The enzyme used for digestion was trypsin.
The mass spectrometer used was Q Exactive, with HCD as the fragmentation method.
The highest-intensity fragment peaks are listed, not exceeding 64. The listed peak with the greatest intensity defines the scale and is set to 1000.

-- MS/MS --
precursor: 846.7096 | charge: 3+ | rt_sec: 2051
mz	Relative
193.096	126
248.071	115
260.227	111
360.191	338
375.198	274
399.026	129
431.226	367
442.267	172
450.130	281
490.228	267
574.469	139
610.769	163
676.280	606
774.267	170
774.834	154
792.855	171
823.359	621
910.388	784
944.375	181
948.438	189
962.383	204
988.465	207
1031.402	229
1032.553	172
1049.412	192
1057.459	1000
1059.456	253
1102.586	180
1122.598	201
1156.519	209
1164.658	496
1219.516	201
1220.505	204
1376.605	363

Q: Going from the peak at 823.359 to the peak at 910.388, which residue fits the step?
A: A residue mass of 87.032, that of serine (S), matches the observed gap of 87.029.

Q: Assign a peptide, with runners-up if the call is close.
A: C[Carbamidomethyl]SDSPGTSGLSLGYVFSFGEDNNK (0.99)

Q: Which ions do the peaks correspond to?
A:
248.071 → b2
375.198 → y3
450.130 → b4
490.228 → y4
676.280 → y6
774.267 → b8-H2O
823.359 → y7
910.388 → y8
944.375 → b10-H2O
962.383 → b10
1031.402 → b11-H2O
1049.412 → b11
1057.459 → y9
1156.519 → y10
1219.516 → b13
1376.605 → y12

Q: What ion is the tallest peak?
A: mz=1057.459; ion=y9; description=the last 9 residues (FSFGEDNNK), charge 1+

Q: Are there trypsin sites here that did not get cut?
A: No.

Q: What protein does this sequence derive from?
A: HIPL1 protein (HIPL1, Q9SSG3, Arabidopsis thaliana), residues 598 to 621 (other genes whose proteins hold it: 4).